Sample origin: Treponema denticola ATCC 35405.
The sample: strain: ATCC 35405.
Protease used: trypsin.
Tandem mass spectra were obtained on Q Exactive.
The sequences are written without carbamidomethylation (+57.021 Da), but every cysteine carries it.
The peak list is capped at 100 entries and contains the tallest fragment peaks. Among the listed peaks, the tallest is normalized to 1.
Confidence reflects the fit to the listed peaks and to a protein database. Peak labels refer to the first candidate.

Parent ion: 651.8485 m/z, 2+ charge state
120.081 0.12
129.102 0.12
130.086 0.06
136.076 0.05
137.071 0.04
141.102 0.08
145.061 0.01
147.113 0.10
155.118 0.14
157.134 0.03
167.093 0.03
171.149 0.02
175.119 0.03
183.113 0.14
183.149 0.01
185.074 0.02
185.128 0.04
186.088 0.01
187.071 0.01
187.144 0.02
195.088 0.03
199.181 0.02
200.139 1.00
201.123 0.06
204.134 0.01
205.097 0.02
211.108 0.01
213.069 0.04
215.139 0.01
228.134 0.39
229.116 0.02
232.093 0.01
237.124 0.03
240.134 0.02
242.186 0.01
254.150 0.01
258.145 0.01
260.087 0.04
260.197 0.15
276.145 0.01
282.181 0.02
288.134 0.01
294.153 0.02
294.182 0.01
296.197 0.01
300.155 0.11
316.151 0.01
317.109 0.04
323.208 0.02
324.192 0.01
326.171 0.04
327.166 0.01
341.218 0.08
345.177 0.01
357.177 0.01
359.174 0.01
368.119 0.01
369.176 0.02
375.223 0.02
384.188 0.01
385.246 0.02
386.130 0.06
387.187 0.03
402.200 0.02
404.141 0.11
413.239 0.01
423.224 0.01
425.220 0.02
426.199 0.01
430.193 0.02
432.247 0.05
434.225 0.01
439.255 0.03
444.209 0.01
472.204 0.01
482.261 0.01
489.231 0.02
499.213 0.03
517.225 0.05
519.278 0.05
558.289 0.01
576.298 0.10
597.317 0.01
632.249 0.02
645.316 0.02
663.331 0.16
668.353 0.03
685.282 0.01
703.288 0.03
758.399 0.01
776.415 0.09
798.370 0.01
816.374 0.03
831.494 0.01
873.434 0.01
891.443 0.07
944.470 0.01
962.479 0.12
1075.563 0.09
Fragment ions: y1 +K at 147.113 | y2 +I at 260.197 | y3 +D at 375.223 | y4 +G at 432.247 | y5 +S at 519.278 | y6 +G at 576.298 | y7 +S at 663.331 | y8 +I at 776.415 | y9 +D at 891.443 | y10 +A at 962.479 | y11 +I at 1075.563 | b2 +NI at 228.134 | b3 +I at 341.218 | y1-H2O at 129.102 | y1-NH3 at 130.086 | y2-H2O at 242.186 | y6-H2O at 558.289 | y7-H2O at 645.316 | y8-H2O at 758.399 | y9-H2O at 873.434 | y10-H2O at 944.470 | b2-NH3 at 211.108 | b3-H2O at 323.208 | b3-NH3 at 324.192 | a2 at 200.139 | int(SG) at 145.061 | int(IA-CO) at 157.134 | int(IS-H2O) at 183.113 | int(IA) at 185.128 | int(AD) at 187.071 | int(IS) at 201.123 | int(DI) at 229.116 | int(SGS) at 232.093 | int(ISG-H2O) at 240.134 | int(ISG) at 258.145 | int(SGD) at 260.087 | int(IAD) at 300.155 | int(DIS) at 316.151 | int(GSGD) at 317.109 | int(ISGS) at 345.177 | int(ADIS) at 387.187 | int(IIAD) at 413.239
Ranked matches:
- NIIADISGSGDIK, 99%
PTMs: none | Molecular formula: C55H95N15O21 | Precursor mass error: -0.2 ppm | Matched intensity: 69% | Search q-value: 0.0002 | Protein's organism: Treponema denticola | Residues whose order the peaks leave open: N1-I2